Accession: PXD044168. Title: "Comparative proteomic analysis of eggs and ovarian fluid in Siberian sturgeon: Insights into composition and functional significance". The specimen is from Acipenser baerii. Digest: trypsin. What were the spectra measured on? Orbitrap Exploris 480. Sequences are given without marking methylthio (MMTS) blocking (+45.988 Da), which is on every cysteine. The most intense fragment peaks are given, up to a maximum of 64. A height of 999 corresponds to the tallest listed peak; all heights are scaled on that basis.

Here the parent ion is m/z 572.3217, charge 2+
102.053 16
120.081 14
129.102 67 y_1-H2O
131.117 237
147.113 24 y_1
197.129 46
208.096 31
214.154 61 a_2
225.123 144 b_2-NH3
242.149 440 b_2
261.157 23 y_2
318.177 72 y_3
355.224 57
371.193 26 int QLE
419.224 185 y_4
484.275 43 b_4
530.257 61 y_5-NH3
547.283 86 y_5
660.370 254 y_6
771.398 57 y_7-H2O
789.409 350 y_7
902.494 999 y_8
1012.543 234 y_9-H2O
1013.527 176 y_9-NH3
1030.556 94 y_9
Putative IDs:
1. IQLELQTGNK - very strong
Molecular formula: C49H86N14O17
Mass error: -0.6 ppm
Explained intensity: 89%
Backbone bonds with an ion: 9 of 9
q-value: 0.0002
Neutral mass: 1142.629 Da
Order taken from the database: none